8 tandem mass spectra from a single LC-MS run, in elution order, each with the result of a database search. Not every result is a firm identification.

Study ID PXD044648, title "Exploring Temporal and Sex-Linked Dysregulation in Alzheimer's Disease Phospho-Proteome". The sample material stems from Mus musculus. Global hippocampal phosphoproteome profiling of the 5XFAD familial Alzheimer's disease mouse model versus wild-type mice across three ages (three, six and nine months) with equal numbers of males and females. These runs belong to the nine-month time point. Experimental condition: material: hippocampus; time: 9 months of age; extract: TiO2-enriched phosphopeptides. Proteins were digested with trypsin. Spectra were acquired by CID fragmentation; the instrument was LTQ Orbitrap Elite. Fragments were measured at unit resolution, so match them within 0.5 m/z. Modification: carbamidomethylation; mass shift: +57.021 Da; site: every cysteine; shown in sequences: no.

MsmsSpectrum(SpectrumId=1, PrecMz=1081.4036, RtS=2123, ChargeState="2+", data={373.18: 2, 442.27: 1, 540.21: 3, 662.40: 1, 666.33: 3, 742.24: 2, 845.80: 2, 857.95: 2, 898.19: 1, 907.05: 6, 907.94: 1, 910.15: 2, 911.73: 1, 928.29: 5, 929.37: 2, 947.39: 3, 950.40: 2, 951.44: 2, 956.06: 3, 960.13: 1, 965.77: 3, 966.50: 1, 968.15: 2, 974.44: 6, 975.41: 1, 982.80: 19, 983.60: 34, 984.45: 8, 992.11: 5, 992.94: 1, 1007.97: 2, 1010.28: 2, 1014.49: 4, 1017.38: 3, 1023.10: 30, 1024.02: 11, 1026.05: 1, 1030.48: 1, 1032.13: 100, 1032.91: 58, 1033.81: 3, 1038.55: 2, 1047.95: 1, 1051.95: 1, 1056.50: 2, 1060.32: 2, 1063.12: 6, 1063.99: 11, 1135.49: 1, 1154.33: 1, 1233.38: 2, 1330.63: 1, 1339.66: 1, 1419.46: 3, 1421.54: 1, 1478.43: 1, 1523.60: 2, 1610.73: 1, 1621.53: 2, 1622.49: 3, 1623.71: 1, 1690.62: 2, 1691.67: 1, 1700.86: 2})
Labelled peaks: 373.18 -> y3, 442.27 -> y4-98, 540.21 -> y4, 666.33 -> b5, 907.05 -> y15-98^2, 928.29 -> y8, 929.37 -> y8+i, 956.06 -> y15^2, 1007.97 -> b16^2, 1032.13 -> parent-98^2, 1135.49 -> b9-98, 1233.38 -> b9, 1419.46 -> b11, 1523.60 -> b13-98, 1621.53 -> b13, 1690.62 -> b14-98, 1691.67 -> b14-98+i
Peptide call: LHHYDERS(ph)DGESDS(ph)PEK selected as M+1
Certainty: fairly high
Source protein: Amyloid-beta A4 precursor protein-binding family A member 1 (Apba1, B2RUJ5); Position in protein: 239-255; Protein's organism: Mus musculus

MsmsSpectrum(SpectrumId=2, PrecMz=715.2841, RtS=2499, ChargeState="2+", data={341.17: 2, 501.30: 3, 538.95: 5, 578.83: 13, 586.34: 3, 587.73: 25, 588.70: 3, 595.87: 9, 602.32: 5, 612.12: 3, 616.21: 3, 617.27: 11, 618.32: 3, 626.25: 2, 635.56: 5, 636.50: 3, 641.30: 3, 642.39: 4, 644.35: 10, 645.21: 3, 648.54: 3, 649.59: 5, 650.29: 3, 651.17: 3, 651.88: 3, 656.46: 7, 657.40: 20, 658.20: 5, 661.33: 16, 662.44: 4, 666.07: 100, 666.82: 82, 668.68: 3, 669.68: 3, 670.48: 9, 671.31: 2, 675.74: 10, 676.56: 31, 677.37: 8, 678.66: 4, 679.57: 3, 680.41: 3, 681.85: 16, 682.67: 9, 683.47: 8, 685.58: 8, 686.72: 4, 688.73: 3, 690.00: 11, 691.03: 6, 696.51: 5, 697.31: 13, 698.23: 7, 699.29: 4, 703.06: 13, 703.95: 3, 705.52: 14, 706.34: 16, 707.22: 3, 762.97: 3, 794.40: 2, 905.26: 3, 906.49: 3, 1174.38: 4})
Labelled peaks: nothing assigned
Peptide call: no confident match

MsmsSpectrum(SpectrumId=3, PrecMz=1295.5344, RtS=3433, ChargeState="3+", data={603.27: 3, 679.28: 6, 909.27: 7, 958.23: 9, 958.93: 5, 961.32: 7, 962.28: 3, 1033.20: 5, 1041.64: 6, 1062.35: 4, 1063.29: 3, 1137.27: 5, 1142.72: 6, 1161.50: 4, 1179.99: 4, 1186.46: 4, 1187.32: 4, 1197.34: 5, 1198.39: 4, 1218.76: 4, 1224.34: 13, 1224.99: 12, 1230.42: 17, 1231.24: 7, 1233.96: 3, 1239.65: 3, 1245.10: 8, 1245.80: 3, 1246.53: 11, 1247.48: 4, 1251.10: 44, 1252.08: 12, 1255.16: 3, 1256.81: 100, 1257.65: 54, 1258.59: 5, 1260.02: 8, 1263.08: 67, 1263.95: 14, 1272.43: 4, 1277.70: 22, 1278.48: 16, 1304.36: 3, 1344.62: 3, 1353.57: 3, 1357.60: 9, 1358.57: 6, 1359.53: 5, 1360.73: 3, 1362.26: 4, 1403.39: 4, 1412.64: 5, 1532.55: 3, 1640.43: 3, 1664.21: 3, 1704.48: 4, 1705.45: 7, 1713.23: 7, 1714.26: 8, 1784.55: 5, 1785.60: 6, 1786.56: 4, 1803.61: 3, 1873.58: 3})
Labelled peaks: 679.28 -> y12^2, 958.23 -> y18^2, 961.32 -> y8, 962.28 -> y8+i, 1041.64 -> y19^2, 1062.35 -> b9, 1063.29 -> b9+i, 1161.50 -> y10, 1246.53 -> b34^3 or y34-18^3, 1357.60 -> y12, 1358.57 -> y12+i, 1784.55 -> b16-18
Peptide call: ETTQPETCDGHGCETVS(ph)PSNSATPVSLGVQS(ph)PEHK selected as M+1
Certainty: low

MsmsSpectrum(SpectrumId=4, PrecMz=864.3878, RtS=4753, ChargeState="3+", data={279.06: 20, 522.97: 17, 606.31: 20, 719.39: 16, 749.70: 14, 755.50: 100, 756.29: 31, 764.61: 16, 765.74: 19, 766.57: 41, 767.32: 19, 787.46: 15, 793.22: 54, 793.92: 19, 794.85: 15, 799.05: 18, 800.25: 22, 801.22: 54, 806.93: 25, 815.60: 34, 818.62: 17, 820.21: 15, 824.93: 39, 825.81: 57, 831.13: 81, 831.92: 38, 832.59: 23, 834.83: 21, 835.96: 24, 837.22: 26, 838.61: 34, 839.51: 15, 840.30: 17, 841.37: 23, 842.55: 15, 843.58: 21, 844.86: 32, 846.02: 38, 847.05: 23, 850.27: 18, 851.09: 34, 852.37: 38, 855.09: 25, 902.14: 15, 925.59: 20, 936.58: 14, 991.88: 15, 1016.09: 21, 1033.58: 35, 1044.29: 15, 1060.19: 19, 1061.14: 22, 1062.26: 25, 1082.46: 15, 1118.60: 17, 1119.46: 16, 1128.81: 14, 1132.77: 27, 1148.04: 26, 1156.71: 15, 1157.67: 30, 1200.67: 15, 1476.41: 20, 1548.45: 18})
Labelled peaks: 279.06 -> y2, 522.97 -> y9^2, 606.31 -> y5, 719.39 -> y6, 766.57 -> y14^2, 818.62 -> y7, 838.61 -> b17-98^2, 902.14 -> b8, 925.59 -> y17^2, 1044.29 -> b21-98^2 or y9, 1060.19 -> b10, 1148.04 -> b22-18^2, 1156.71 -> b23-98^2, 1476.41 -> b14
Peptide call: GDVMS(ph)TACGTPGYVAPEVLAQKPY
Certainty: low
Competing matches: GDVMST(ph)ACGTPGYVAPEVLAQKPY [very low]
The site of the modification is ambiguous.

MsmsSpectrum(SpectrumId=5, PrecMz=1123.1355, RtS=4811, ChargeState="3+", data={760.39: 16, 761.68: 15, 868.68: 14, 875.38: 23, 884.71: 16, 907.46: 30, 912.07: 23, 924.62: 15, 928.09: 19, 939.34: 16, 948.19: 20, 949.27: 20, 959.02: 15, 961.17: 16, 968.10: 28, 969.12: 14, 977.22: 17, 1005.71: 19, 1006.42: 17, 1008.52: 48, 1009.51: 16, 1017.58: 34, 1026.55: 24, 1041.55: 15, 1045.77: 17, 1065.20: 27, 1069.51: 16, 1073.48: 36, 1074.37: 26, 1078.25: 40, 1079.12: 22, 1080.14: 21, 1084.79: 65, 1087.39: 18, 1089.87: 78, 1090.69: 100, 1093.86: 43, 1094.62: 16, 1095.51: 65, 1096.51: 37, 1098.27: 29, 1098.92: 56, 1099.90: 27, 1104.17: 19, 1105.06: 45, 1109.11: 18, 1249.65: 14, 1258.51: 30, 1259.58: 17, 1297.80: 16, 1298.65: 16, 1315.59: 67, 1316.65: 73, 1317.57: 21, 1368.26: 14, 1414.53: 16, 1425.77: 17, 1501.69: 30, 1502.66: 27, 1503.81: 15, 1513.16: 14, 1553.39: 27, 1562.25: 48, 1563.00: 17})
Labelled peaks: 760.39 -> y6, 907.46 -> y7, 928.09 -> b17-98^2, 1008.52 -> y8, 1009.51 -> y8+i, 1017.58 -> b18-18^2, 1026.55 -> b18^2, 1078.25 -> y18^2, 1089.87 -> parent-98^3, 1095.51 -> y9, 1096.51 -> y9+i, 1249.65 -> y21^2, 1258.51 -> y10, 1259.58 -> y10+i, 1315.59 -> y11, 1368.26 -> b24^2, 1414.53 -> y12, 1425.77 -> b25^2, 1501.69 -> y13, 1502.66 -> y13+i, 1513.16 -> b27-98^2, 1562.25 -> b27^2
Peptide call: ESESSDHPPM(ox)VS(ph)EEDISVGYSTFQDCLPK selected as M+1
Certainty: low
Competing matches: ESESS(ph)DHPPM(ox)VSEEDISVGYSTFQDCLPK selected as M+1 [very low]; ES(ph)ESSDHPPM(ox)VSEEDISVGYSTFQDCLPK selected as M+1 [very low]; ESES(ph)SDHPPM(ox)VSEEDISVGYSTFQDCLPK selected as M+1 [very low]
The site of the modification is ambiguous.
Source protein: Ankyrin-2 (Ank2, Q8C8R3); Position in protein: 3653-3681; Protein's organism: Mus musculus

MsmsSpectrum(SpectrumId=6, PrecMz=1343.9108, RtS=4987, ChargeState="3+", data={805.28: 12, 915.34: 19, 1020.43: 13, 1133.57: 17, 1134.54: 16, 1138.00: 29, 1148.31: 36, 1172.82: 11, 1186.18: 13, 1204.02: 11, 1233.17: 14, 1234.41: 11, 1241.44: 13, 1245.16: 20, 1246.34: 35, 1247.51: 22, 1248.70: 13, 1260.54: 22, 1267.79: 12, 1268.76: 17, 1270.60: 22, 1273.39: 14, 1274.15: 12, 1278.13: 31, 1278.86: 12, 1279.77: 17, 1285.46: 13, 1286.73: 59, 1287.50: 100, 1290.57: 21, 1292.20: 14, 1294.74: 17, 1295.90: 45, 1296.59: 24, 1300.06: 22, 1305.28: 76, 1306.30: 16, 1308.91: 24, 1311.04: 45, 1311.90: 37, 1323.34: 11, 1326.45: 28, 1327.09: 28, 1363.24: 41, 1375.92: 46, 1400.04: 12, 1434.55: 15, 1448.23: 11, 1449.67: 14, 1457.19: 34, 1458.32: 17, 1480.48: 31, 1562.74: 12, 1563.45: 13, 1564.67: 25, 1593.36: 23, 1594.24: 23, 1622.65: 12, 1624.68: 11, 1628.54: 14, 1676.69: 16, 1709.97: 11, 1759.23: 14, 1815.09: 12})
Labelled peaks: 805.28 -> y7, 1020.43 -> y9, 1133.57 -> y10, 1204.02 -> b22^2, 1286.73 -> y24^2, 1311.04 -> parent-98^3, 1326.45 -> b12-17, 1434.55 -> y13, 1564.67 -> y29^2, 1622.65 -> y15, 1624.68 -> b15-17, 1628.54 -> y31^2
Peptide call: KSM(ox)S(ph)EDAGPQESNPSADDFTSESTSDVLNTSLETVTR selected as M+1
Certainty: very low
Competing matches: KS(ph)M(ox)SEDAGPQESNPSADDFTSESTSDVLNTSLETVTR selected as M+1 [very low]; KSM(ox)SEDAGPQES(ph)NPSADDFTSESTSDVLNTSLETVTR selected as M+1 [very low]; KSM(ox)SEDAGPQESNPSADDFTS(ph)ESTSDVLNTSLETVTR selected as M+1 [very low]
The site of the modification is ambiguous.

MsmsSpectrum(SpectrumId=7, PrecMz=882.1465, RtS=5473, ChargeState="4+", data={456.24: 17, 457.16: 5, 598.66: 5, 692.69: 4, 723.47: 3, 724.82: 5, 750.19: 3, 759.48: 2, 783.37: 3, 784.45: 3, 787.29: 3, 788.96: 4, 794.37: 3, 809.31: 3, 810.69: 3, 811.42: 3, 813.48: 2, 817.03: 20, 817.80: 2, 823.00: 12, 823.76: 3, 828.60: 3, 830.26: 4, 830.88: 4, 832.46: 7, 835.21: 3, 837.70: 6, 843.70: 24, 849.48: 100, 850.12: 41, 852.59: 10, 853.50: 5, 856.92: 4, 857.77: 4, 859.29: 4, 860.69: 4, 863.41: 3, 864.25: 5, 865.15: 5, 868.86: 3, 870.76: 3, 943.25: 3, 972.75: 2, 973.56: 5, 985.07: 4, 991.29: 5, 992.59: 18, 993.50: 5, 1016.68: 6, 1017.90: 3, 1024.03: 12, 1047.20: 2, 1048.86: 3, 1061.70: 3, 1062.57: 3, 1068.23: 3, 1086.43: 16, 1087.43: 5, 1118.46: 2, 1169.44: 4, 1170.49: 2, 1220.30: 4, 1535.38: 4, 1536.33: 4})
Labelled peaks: 456.24 -> y4, 457.16 -> y4+i, 784.45 -> y7, 843.70 -> y15-98^2, 973.56 -> b8, 1086.43 -> b9, 1087.43 -> b9+i
Peptide call: LQCDVEDIITPEPETS(ph)PPFPDLS(ph)SQLPPSR selected as M+1
Certainty: very low
Competing matches: LQCDVEDIITPEPETS(ph)PPFPDLSS(ph)QLPPSR selected as M+1 [very low]; LQCDVEDIIT(ph)PEPETS(ph)PPFPDLSSQLPPSR selected as M+1 [very low]; LQCDVEDIIT(ph)PEPETSPPFPDLS(ph)SQLPPSR selected as M+1 [very low]
The site of the modification is ambiguous.

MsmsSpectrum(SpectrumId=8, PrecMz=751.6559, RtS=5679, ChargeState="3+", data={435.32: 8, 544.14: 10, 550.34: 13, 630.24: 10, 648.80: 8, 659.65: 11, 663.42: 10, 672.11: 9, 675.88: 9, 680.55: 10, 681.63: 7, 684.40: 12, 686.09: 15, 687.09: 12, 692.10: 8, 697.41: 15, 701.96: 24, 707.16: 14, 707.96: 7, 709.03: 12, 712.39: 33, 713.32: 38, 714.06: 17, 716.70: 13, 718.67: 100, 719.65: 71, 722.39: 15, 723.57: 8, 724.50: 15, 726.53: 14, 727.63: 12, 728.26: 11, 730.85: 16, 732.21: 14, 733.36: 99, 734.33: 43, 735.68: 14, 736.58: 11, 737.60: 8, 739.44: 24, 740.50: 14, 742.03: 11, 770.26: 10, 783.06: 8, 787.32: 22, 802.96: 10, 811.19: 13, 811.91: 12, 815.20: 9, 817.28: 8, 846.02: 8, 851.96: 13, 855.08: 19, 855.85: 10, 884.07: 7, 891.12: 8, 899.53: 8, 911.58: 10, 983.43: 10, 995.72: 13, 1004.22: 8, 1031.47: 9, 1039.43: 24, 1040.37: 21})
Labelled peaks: 435.32 -> y3, 544.14 -> b5, 550.34 -> y4, 663.42 -> y5, 675.88 -> y11^2, 718.67 -> parent-98^3, 733.36 -> y12^2, 783.06 -> y13^2, 787.32 -> b8, 846.02 -> y15-18^2, 851.96 -> b16^2, 855.08 -> y15^2, 911.58 -> y16^2, 1004.22 -> y18^2, 1039.43 -> b19^2
Peptide call: NMANLSGVN(deam)GS(ph)PQS(ph)ALDFIR selected as M+1
Certainty: fairly high
Source protein: Glutamate receptor ionotropic, NMDA 2B (Grin2b, Q01097); Position in protein: 907-926; Protein's organism: Mus musculus